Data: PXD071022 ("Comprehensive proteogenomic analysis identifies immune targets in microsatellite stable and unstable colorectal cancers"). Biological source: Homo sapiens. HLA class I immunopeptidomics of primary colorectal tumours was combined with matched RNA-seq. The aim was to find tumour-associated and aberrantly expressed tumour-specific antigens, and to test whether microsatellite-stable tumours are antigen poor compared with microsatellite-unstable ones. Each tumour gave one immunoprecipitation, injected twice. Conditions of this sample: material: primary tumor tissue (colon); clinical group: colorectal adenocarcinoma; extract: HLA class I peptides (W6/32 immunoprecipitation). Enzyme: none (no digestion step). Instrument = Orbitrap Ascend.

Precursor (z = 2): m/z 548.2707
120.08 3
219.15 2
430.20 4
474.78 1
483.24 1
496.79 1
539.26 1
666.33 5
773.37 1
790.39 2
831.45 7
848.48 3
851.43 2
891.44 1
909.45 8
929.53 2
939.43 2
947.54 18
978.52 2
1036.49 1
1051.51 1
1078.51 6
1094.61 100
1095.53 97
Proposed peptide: RSADFGRTW [very likely, 90%]
Mods: none | Chemical formula: C48H70N16O14 | Matched intensity: 43% | Bond coverage: 4 of 8 | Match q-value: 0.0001 | Source protein: Laminin subunit beta-2 (LAMB2, P55268) | Protein's organism: Homo sapiens | Residues whose order the peaks leave open: S2-D4, F5-R7
Peak annotations: 120.08 -> F immonium; 430.20 -> b4; 539.26 -> p-H2O²⁺; 666.33 -> y5; 773.37 -> b7-NH3; 790.39 -> b7; 891.44 -> b8; 939.43 -> y8; 1095.53 -> p